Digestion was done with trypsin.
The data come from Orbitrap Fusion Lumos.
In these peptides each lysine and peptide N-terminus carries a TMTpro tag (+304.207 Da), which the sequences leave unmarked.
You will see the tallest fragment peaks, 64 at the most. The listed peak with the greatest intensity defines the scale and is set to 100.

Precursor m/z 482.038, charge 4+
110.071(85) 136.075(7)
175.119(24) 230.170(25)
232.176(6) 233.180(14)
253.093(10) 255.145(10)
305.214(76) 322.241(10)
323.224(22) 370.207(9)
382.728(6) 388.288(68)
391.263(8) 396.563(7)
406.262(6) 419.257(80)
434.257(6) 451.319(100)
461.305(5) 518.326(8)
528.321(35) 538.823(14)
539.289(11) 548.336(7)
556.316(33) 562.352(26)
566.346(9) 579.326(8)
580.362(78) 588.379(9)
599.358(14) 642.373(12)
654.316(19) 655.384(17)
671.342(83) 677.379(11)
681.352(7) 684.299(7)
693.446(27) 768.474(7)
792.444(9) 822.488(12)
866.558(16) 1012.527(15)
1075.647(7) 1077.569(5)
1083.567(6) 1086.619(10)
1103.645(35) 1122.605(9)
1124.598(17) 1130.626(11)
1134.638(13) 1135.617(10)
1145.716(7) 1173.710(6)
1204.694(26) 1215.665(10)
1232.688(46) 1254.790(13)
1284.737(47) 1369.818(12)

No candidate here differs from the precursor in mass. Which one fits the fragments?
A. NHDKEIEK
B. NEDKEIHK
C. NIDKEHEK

Answer: A, NHDKEIEK. Count of matched b and y ions: 11 for A, 3 for B and 3 for C.

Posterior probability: 99%
Fragment assignments:
| m/z | ion |
|---|---|
| 110.071 | immonium H |
| 253.093 | internal HD |
| 305.214 | tag ion |
| 391.263 | a1 |
| 419.257 | b1 |
| 451.319 | y1 |
| 528.321 | a2 |
| 539.289 | b2-17 |
| 548.336 | internal DK |
| 556.316 | b2 |
| 562.352 | y2-18 |
| 580.362 | y2 |
| 654.316 | b3-17 |
| 671.342 | b3 |
| 677.379 | internal DKE |
| 693.446 | y3 |
| 822.488 | y4 |
| 1075.647 | a4 |
| 1086.619 | b4-17 |
| 1103.645 | b4 |
| 1204.694 | a5 |
| 1215.665 | b5-17 |
| 1232.688 | b5 |
| 1254.790 | y5 |
| 1369.818 | y6 |